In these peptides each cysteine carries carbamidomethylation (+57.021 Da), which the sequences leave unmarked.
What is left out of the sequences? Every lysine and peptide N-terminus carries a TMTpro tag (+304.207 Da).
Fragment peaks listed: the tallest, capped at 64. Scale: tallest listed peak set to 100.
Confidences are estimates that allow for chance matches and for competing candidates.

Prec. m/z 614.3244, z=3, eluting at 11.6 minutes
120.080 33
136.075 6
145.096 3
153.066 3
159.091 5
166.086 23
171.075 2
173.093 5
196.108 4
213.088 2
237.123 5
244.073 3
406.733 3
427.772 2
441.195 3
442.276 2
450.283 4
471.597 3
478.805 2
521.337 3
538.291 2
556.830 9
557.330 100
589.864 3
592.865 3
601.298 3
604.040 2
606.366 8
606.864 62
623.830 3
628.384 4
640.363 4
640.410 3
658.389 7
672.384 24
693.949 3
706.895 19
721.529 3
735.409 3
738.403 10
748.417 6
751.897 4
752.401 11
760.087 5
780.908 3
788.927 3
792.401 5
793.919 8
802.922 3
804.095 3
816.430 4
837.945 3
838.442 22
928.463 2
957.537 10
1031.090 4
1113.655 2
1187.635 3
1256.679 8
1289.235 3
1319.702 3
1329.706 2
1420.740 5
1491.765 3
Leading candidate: LVRPEVDVMCTAF
Match confidence: 0.99
Next best: nothing close
Molecular formula: C75[13C]7H134N18[15N]2O23S2; Calculated monoisotopic mass: 1839.9548 Da; Precursor error: -1.8 ppm; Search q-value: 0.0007; Species: Homo sapiens; Specificity: one end was not made by the enzyme; Residues whose order the peaks leave open: L1-E5, V6-D7
Assignments: 166.086 [y1], 237.123 [y2], 450.283 [b5++], 1113.655 [b7], 557.330 [b7++], 606.864 [b8++], 672.384 [b9++], 752.401 [b10++], 802.922 [b11++], 838.442 [b12++], 793.919 [b11-H2O++], 145.096 [internal-TA-CO], 173.093 [internal-TA], 441.195 [internal-PEVD], 120.080 [imm(F)]

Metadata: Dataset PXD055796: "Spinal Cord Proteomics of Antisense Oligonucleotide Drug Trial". organism=Homo sapiens. Recorded for this sample: run type: fraction series; material: spinal cord tissue; extract: high-pH reversed-phase peptide fraction; fraction: 87. Proteins were digested with trypsin. These are HCD spectra acquired on Orbitrap Astral.